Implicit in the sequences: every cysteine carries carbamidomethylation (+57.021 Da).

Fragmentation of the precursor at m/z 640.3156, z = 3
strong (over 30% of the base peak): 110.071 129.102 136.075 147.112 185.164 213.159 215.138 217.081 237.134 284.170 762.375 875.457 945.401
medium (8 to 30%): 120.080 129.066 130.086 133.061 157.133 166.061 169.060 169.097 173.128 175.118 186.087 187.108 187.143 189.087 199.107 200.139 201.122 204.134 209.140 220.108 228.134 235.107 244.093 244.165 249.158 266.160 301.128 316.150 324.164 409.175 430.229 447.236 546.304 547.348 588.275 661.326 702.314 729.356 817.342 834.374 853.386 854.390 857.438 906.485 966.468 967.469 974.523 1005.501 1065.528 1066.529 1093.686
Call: VHSYTNDQVLTDVYHK 0.99
Elemental formula: C85H127N23O28
Matched intensity: 47%
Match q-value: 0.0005
Measured neutral mass: 1917.925 Da
Cleavage: one end was not made by the enzyme
Labelled peaks: [(110.07, "Imm-H"), (129.10, "y_1-H2O"), (130.09, "y_1-NH3"), (136.08, "Imm-Y"), (147.11, "y_1"), (209.14, "a_2"), (237.13, "b_2"), (266.16, "y_2-H2O"), (284.17, "y_2"), (316.15, "internal TDV"), (324.16, "b_3"), (409.18, "b_7^2"), (447.24, "y_3"), (546.30, "y_4"), (588.28, "b_5"), (661.33, "y_5"), (702.31, "b_6"), (762.38, "y_6"), (817.34, "b_7"), (875.46, "y_7"), (945.40, "b_8"), (974.52, "y_8")]

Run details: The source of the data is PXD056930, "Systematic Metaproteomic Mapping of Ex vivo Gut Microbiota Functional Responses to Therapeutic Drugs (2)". Sample details: organism: human gut metagenome; material: feces (ex vivo cultured gut microbiota). The protease here was trypsin. Instrument and fragmentation method: Orbitrap Exploris 480, HCD.